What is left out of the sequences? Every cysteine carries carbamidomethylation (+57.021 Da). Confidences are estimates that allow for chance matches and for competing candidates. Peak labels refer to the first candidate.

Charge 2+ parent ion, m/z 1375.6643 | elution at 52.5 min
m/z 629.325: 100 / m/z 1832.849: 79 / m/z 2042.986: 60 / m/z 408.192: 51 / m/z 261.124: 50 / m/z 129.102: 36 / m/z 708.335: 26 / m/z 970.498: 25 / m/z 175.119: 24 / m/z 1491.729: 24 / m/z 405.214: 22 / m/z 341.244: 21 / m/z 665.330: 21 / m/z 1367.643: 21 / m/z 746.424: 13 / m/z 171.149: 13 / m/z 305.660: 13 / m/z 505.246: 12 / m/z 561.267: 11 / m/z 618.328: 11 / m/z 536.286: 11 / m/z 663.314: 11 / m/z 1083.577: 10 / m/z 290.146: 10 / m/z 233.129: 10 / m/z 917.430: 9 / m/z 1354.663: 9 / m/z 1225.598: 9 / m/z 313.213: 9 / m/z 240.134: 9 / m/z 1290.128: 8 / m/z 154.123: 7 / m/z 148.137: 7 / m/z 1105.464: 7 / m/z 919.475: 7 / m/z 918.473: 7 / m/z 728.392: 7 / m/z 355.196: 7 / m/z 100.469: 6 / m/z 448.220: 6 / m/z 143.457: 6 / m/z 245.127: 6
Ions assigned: none made
Putative peptide: no peptide assigned

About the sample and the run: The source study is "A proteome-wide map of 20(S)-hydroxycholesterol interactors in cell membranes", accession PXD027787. Species of origin: Mus musculus. Sample conditions: strain: NIH3T3; material: cell lysate; extract: biotinylated 20(S)-hydroxycholesterol probe pulldown. Enzyme: trypsin. Dissociation method: HCD.